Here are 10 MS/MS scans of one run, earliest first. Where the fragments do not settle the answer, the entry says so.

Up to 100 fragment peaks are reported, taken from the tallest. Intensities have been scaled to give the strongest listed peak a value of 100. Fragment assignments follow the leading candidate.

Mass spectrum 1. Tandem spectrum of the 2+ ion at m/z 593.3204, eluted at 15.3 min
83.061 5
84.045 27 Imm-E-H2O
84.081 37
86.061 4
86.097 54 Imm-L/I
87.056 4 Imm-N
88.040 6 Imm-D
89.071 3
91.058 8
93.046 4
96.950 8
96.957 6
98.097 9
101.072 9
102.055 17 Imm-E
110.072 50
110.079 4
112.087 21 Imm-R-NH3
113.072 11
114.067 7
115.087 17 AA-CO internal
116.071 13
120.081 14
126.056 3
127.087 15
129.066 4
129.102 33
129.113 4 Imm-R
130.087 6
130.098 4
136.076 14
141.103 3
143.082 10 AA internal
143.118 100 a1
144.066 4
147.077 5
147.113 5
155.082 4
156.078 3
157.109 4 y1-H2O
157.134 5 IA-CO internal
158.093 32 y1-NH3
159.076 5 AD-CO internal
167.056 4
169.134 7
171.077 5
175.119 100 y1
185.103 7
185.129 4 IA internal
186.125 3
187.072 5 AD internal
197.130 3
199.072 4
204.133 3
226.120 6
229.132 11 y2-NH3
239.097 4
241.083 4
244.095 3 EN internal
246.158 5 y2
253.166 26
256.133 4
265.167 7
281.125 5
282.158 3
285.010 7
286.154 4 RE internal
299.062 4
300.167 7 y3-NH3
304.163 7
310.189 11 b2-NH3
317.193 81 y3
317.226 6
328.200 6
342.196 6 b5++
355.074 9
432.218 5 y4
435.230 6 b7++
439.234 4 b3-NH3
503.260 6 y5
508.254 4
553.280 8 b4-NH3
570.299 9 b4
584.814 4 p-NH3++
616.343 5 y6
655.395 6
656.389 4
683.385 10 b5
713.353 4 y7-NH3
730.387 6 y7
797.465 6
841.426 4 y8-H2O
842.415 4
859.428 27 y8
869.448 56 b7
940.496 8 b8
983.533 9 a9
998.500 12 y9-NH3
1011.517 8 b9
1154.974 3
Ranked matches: {"(+57.02)-IRENIADAAR": "70%", "other": "30%"}
Observed mass: 1184.626 Da

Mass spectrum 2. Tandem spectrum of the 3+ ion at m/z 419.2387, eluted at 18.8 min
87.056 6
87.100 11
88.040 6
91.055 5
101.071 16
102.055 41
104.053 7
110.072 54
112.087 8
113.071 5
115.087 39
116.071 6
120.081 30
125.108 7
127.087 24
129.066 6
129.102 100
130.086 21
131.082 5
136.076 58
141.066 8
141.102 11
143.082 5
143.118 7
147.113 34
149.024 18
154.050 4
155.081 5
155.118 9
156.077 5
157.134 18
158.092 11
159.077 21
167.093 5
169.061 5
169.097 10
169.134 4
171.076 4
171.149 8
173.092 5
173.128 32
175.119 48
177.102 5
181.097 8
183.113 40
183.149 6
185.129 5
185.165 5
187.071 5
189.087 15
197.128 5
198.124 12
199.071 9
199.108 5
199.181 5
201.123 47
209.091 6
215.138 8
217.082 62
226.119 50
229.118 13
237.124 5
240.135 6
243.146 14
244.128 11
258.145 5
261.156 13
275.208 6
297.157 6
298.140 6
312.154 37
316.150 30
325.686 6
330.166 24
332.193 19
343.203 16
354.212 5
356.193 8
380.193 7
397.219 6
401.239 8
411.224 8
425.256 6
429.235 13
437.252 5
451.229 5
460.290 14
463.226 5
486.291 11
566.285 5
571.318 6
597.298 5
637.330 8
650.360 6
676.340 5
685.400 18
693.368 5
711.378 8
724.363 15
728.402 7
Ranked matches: not identified
Observed mass: 1254.694 Da

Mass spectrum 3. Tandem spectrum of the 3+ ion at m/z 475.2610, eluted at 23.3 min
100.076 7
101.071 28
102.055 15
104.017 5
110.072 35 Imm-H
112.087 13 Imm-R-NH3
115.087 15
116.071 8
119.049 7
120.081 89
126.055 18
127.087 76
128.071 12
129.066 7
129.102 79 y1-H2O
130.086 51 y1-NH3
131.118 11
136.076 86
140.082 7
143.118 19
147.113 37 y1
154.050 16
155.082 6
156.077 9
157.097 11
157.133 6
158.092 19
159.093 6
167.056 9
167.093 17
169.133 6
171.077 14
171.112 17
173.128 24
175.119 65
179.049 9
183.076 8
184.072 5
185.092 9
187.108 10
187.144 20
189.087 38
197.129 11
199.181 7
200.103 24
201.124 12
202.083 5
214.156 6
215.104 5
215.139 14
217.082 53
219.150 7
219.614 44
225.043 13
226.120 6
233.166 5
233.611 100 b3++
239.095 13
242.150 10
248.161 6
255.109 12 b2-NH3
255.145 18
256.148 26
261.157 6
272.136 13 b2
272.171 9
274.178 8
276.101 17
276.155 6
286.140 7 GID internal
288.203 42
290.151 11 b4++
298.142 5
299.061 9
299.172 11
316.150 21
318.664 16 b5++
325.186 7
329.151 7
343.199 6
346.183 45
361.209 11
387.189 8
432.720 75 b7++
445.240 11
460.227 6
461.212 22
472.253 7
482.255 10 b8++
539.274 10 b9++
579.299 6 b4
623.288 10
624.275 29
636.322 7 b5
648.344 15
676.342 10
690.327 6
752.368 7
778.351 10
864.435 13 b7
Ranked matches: {"DRH(+57.02)IGIDVNSIK": "75%", "other": "25%"}
Observed mass: 1422.761 Da

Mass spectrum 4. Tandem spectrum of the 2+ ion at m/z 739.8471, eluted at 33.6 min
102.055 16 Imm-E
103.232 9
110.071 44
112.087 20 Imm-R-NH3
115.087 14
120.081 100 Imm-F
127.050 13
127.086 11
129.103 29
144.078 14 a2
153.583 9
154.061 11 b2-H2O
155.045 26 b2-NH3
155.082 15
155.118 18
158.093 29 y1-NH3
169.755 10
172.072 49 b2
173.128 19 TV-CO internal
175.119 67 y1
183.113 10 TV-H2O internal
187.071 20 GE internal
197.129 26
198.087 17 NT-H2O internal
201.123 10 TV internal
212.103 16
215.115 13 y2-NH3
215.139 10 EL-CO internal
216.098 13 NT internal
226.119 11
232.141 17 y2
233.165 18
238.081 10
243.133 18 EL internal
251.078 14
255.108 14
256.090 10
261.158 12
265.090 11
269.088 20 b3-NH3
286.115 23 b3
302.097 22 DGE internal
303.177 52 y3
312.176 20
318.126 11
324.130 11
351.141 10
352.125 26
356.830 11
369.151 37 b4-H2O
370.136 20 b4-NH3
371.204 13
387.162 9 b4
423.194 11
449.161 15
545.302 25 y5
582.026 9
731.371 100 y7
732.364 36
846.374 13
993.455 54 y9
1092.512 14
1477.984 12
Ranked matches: {"NGNTVFDGELEAGR": "99%"}
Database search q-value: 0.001; Observed mass: 1477.680 Da

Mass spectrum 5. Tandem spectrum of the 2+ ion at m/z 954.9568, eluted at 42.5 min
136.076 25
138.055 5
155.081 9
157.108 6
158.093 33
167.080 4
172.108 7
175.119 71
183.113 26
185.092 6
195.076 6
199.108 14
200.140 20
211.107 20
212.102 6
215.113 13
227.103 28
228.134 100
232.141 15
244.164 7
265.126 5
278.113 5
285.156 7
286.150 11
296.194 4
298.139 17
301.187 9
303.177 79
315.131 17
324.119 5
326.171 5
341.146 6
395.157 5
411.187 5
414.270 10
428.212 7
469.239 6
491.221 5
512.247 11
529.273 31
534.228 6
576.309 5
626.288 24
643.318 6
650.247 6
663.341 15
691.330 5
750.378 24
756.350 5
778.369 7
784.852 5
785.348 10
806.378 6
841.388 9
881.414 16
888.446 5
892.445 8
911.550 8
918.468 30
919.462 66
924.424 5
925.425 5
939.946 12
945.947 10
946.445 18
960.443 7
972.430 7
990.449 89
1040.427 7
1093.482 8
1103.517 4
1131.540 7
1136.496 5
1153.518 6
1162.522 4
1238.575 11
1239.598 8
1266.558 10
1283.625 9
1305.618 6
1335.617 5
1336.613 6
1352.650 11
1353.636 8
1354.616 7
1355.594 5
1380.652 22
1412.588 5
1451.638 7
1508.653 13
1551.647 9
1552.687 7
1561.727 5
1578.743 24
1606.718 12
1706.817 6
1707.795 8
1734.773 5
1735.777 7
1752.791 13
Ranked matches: no reliable match
Observed mass: 1907.899 Da

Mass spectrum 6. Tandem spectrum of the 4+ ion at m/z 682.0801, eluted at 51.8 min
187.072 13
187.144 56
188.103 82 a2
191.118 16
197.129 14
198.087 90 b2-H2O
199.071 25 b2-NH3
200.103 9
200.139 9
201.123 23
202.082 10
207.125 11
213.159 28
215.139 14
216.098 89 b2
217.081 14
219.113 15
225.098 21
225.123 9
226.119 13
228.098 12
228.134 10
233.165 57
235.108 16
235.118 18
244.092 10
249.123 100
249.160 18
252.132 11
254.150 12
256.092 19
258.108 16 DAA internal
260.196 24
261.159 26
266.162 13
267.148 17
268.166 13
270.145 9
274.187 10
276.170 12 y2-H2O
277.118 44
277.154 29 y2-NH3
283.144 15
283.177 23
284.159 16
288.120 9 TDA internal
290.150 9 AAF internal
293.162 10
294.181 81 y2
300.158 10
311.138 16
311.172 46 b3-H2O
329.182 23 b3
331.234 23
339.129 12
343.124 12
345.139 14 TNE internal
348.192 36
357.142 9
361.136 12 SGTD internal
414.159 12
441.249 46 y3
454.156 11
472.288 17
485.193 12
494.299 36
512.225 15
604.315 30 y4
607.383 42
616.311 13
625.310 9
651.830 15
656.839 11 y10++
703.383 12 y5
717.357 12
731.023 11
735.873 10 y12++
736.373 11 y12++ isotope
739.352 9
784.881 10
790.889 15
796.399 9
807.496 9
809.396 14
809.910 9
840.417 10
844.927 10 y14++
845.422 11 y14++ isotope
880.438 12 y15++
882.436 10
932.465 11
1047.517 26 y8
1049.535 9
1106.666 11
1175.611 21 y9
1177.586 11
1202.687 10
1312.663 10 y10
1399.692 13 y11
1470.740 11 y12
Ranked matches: {"NTIFESGTDAAFASHKTNEVYFFK isolated at M+1": "99%"}
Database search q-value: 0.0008; Observed mass: 2724.291 Da (M+1 peak)

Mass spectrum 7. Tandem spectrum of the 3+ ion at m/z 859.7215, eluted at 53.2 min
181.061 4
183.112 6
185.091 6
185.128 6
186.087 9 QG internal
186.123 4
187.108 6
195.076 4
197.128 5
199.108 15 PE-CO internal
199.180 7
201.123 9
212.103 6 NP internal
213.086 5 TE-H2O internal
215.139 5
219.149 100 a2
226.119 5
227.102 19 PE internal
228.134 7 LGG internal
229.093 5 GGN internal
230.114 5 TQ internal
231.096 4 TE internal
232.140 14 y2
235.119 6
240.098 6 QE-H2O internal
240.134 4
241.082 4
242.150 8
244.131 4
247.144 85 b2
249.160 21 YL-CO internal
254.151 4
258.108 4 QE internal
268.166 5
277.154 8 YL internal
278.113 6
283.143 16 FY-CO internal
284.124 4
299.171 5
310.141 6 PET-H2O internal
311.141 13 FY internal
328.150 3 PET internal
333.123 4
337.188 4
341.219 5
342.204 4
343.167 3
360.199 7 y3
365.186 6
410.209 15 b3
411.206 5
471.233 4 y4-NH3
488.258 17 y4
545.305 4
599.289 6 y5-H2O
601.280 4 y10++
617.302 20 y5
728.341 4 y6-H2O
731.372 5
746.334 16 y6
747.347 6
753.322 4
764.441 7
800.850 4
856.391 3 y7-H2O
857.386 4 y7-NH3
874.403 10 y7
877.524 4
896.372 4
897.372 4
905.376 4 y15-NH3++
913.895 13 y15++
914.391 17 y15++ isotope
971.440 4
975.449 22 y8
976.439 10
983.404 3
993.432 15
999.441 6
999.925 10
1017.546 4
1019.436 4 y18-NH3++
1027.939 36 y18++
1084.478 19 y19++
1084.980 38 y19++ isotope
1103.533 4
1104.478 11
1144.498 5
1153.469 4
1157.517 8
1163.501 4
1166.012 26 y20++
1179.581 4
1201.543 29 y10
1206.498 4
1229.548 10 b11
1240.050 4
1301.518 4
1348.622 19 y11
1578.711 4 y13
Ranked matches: {"VFYLGGNPETEFPETQEEQQGR plus a sodium ion in place of a proton (+21.982 Da), site not determined": "90%"}
Observed mass: 2576.143 Da

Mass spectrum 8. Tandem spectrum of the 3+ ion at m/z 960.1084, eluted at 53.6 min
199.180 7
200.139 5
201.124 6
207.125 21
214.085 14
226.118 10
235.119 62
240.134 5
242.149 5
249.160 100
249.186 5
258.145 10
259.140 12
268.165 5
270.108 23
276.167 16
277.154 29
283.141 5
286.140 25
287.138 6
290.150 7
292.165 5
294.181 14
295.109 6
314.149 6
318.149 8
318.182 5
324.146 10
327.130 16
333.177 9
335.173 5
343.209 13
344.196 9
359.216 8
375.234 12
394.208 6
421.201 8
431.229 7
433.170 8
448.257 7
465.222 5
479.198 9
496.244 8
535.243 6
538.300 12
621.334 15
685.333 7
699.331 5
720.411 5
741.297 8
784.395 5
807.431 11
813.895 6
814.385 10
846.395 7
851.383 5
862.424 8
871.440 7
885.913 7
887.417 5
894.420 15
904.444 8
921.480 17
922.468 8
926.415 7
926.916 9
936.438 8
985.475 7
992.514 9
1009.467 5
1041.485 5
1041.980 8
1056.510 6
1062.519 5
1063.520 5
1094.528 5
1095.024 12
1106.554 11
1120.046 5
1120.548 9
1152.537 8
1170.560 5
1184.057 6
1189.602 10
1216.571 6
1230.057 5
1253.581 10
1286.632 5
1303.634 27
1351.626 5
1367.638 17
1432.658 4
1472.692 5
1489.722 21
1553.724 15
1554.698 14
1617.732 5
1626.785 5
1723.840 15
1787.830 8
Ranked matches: none found
Observed mass: 2877.303 Da

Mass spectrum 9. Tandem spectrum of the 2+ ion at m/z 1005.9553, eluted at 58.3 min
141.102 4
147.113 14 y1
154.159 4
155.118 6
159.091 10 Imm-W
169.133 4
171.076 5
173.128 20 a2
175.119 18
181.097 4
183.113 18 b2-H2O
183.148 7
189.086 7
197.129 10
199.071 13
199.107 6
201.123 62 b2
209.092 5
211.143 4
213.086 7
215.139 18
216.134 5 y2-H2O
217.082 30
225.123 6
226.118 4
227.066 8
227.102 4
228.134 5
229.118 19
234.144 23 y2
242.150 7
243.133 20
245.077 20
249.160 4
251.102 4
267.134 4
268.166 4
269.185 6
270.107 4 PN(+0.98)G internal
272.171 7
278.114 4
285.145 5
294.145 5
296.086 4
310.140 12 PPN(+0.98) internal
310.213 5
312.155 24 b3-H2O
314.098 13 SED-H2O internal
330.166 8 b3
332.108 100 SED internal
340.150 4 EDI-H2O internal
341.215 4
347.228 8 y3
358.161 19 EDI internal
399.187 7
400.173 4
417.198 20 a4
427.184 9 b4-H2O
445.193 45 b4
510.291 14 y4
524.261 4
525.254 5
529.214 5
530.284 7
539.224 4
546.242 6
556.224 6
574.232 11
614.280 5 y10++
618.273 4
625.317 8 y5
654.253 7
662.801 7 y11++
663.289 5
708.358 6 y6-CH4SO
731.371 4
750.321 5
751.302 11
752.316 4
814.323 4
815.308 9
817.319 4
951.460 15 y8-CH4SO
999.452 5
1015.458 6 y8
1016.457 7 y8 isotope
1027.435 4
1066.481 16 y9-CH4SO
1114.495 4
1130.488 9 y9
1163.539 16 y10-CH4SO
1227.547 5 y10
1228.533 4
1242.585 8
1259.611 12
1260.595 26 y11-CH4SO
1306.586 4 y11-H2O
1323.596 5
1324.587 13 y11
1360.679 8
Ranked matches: {"ISEDIEPPN(+0.98)GWM(+15.99)DYLSK": "80%", "ISEDIEPPN(+0.98)GW(+15.99)MDYLSK": "15%"}
Observed mass: 2009.896 Da

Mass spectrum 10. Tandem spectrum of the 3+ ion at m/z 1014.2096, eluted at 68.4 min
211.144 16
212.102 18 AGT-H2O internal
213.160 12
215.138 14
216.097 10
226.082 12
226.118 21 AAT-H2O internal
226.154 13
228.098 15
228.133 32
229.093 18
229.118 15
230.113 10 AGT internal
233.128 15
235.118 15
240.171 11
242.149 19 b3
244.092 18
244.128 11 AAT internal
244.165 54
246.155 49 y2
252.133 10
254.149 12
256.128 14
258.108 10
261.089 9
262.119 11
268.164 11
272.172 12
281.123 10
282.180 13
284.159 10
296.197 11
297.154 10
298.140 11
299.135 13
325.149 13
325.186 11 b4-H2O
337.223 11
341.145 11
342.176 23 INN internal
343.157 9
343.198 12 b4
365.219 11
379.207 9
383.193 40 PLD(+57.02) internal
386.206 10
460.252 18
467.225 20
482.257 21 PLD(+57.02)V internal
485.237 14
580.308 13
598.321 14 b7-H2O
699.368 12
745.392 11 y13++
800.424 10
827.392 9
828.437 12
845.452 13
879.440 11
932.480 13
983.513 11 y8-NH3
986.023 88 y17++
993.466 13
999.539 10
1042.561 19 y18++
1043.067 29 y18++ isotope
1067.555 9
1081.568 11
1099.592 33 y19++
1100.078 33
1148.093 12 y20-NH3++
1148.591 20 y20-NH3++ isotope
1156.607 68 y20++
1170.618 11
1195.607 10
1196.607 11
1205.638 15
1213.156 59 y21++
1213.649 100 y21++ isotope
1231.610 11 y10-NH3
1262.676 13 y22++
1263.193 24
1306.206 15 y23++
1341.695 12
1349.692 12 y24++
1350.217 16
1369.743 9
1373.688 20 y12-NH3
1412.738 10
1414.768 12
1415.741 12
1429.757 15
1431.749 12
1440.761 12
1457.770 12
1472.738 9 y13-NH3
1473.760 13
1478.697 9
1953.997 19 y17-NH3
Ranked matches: {"LAGTSSVINNLPLD(+57.02)VVAATFNLQRNEAR": "35%", "other": "65%"}
Observed mass: 3039.607 Da

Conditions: enzyme=trypsin. Acquired with HCD fragmentation.